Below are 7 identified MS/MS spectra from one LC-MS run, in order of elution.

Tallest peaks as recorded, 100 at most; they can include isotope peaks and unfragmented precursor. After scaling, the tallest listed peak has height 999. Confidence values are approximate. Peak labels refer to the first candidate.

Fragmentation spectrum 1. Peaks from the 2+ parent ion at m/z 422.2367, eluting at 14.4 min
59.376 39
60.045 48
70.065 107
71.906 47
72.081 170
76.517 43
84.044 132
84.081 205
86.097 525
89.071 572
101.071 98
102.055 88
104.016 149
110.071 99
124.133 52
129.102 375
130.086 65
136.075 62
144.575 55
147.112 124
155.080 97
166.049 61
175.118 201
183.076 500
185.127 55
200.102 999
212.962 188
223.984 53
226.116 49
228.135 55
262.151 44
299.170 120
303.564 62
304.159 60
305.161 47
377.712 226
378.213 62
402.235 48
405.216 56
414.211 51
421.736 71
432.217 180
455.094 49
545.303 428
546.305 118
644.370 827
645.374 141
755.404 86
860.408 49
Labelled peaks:
mz,ion
72.081,imm V
84.044,imm E-H2O
86.097,imm L/I
101.071,imm Q
102.055,imm E
175.118,y1
183.076,b2-NH3
200.102,b2
228.135,internal QV
299.170,b3
304.159,y2
377.712,y6-H2O^2
378.213,y6-H2O^2 M+1
414.211,y3-H2O
432.217,y3
545.303,y4
546.305,y4 M+1
644.370,y5
645.374,y5 M+1
755.404,y6-NH3
Matches: {"AQVLQER": 0.98}
Modifications: none; Bonds covered: 5 of 6; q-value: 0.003; From protein: CCDC127 protein (CCDC127, A4FUC7); Protein positions: 125-131

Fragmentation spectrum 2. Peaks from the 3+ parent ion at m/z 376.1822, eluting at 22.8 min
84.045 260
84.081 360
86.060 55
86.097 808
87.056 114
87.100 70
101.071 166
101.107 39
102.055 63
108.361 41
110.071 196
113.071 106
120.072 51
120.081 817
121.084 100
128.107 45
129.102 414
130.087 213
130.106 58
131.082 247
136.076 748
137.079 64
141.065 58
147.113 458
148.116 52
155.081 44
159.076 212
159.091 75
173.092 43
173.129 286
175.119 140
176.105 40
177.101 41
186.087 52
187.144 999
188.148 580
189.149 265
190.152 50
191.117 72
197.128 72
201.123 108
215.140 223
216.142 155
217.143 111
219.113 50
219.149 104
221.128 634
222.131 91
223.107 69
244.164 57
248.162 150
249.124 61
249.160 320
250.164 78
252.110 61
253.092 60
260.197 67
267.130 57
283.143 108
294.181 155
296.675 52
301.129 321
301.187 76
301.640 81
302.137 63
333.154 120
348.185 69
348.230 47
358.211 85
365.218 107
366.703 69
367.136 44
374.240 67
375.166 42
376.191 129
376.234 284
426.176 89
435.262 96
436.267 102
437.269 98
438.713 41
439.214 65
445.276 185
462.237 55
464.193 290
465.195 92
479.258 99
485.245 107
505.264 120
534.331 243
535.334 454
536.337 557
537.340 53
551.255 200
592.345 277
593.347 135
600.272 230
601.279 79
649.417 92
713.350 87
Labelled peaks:
mz,ion
84.081,imm K-NH3
87.056,imm N
101.107,imm K
110.071,imm H
120.081,imm F
121.084,imm F M+1
129.102,y1-H2O
130.087,y1-NH3
130.106,y1-H2O M+1
136.076,imm Y
137.079,imm Y M+1
147.113,y1
148.116,y1 M+1
294.181,y2
301.129,b2
333.154,internal NAF
365.218,y3
462.237,y4-NH3
464.193,b3
465.195,b3 M+1
479.258,y4
Matches: {"YHYPSNAFK": 0.99}
Modifications: none; Bonds covered: 6 of 8; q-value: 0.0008

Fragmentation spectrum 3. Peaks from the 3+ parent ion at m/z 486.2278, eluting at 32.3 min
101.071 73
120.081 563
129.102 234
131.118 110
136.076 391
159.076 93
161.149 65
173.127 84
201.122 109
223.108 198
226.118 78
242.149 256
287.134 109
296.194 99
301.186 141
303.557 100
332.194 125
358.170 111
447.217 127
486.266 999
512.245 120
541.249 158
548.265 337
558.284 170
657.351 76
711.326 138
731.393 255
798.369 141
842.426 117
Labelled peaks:
mz,ion
101.071,imm Q
120.081,imm F
129.102,y1-H2O
136.076,imm Y
159.076,b2
226.118,internal APG
287.134,b3
332.194,y3
358.170,b4
447.217,y4
512.245,b6
541.249,y10-H2O^2
548.265,y5
711.326,y6
798.369,y7
Matches: {"TGQAPGFSYTDANK": 0.99}
Modifications: none; Bonds covered: 9 of 13; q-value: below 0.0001; From protein: Cytochrome c (CYCS, P62894); Protein positions: 41-54

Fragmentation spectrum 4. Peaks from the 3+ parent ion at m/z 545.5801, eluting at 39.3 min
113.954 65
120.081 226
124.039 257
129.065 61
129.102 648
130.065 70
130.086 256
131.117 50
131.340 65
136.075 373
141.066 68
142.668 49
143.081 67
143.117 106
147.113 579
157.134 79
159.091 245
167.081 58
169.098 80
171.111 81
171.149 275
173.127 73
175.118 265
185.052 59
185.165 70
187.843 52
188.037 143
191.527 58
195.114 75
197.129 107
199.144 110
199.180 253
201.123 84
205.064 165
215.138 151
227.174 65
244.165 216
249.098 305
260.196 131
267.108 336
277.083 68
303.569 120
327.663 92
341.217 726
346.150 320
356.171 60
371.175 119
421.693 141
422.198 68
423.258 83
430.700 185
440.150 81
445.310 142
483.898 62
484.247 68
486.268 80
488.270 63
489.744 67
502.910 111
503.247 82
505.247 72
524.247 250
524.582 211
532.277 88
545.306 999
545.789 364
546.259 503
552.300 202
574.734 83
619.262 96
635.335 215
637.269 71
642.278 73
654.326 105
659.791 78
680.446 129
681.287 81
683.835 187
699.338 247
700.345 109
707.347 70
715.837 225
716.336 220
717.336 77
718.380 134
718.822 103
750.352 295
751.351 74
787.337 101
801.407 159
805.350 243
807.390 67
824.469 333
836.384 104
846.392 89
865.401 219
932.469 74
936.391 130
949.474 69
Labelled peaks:
mz,ion
129.102,y1-H2O
130.086,y1-NH3
136.075,imm Y
141.066,b2-CH4SO
147.113,y1
205.064,b2
260.196,y2
423.258,y3
440.150,internal M(ox)EY
524.247,p-CH4SO^3
524.582,p-CH4SO^3 M+1
552.300,y4
635.335,y5-CH4SO
683.835,y11-CH4SO^2
699.338,y5
700.345,y5 M+1
715.837,y11^2
716.336,y11^2 M+1
787.337,b7-H2O
805.350,b7
936.391,b8
Matches: {"GM(ox)LREDSMM(ox)EYLK": 0.99}
Modifications: oxidation on M2 and oxidation on M9; Bonds covered: 7 of 12; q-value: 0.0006; From protein: Radixin (RDX, Q32LP2); Protein positions: 181-193

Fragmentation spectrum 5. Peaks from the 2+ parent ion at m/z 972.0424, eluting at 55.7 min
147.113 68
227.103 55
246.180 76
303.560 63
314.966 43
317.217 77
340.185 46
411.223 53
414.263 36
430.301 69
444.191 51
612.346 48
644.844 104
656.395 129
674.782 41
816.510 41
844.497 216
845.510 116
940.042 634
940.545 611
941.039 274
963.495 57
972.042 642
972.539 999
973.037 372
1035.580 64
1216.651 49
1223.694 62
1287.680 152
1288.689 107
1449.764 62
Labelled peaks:
mz,ion
147.113,y1
246.180,y2
317.217,y3
340.185,internal PEL
411.223,internal APEL
430.301,y4
444.191,internal PM(ox)QA
656.395,y6
816.510,a8
844.497,b8
940.042,p-CH4SO^2
940.545,p-CH4SO^2 M+1
941.039,p-CH4SO^2 M+2
972.042,p^2
972.539,p^2 M+1
973.037,p^2 M+2
1035.580,y10-CH4SO
1216.651,b11
1287.680,b12
1288.689,b12 M+1
Matches: {"RFVGLGTLPM(ox)QAPELAVK": 0.90}
Modifications: oxidation on M10; Bonds covered: 7 of 17; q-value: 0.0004; From protein: 2-amino-3-carboxymuconate-6-semialdehyde decarboxylase (ACMSD, Q0II68); Protein positions: 110-127

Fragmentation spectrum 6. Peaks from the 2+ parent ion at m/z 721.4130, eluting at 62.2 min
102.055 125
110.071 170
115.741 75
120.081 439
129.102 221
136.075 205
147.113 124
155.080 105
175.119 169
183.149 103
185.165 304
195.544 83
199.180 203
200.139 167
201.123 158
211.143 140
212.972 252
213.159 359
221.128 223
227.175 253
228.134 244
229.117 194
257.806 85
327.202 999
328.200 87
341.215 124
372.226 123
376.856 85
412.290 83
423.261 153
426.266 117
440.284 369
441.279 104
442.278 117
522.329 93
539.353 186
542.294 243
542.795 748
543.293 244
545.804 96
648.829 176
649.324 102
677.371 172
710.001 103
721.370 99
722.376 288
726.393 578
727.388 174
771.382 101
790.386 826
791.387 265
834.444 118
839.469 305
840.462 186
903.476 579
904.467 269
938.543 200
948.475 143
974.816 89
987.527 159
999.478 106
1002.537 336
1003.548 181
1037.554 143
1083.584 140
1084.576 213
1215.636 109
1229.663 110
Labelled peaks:
mz,ion
175.119,y1
185.165,a2
213.159,b2
327.202,b3
328.200,y3-NH3
341.215,internal LNL
412.290,a4
423.261,b4-NH3
440.284,b4
522.329,b5-NH3
539.353,b5
726.393,y7-CH4SO
790.386,y7
791.387,y7 M+1
839.469,y8-CH4SO
903.476,y8
938.543,y9-CH4SO
1002.537,y9
1003.548,y9 M+1
1229.663,y11
Matches: {"VLNLVLPNM(ox)SLGR": 0.99}
Modifications: oxidation on M9; Bonds covered: 6 of 12; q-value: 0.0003; From protein: Monoglyceride lipase (MGLL, A0ABI0P1Y8); Protein positions: 202-214

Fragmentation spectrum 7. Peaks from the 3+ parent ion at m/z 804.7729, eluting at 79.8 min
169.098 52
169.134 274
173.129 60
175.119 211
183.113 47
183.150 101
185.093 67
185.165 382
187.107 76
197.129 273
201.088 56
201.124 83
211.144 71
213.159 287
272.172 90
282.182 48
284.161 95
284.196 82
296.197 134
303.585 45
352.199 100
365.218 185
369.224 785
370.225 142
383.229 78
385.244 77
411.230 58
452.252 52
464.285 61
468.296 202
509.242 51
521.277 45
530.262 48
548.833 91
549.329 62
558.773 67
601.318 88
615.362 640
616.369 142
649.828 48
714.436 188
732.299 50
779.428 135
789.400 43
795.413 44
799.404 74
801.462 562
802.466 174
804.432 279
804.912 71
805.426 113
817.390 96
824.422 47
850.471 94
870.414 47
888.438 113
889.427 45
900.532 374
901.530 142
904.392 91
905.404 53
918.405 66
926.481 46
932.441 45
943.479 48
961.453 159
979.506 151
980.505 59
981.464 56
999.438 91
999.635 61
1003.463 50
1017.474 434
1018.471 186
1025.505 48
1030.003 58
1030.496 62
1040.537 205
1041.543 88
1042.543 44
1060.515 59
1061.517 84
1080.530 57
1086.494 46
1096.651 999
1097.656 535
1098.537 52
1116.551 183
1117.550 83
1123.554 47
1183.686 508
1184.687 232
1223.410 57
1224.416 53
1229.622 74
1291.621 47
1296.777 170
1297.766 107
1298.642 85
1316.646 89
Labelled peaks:
mz,ion
169.098,internal VS-H2O
169.134,internal PV-CO
173.129,internal LS-CO
175.119,y1
183.113,internal LS-H2O
185.093,internal SP
185.165,a2
187.107,internal VS
197.129,internal PV
201.088,internal EA
201.124,internal LS
213.159,b2
272.172,y2
284.161,internal SPV
284.196,b3
296.197,internal PVV
352.199,y3-NH3
369.224,y3
370.225,y3 M+1
383.229,internal SPVV
385.244,b4
468.296,y4
548.833,y10^2
601.318,b6
615.362,y5
616.369,y5 M+1
714.436,y6
789.400,a8
801.462,y7
802.466,y7 M+1
817.390,b8
870.414,b9-H2O
888.438,b9
900.532,y8
901.530,y8 M+1
1017.474,b10
1018.471,b10 M+1
1096.651,y10
1097.656,y10 M+1
1098.537,b11-H2O
1116.551,b11
1117.550,b11 M+1
1183.686,y11
1184.687,y11 M+1
1229.622,b12
1296.777,y12
1298.642,b13-H2O
1316.646,b13
Matches: {"VIATSESEAEVLSPVVSVFVPPR": 0.99}
Modifications: none; Bonds covered: 18 of 22; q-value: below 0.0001; From protein: Ig mu chain C region (A0A3Q1M032); Protein positions: 150-172

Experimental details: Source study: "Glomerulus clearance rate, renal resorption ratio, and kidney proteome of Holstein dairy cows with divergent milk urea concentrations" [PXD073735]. Species of origin: Bos taurus. Peptides were generated by digestion with trypsin. Spectra were acquired on Q Exactive HF.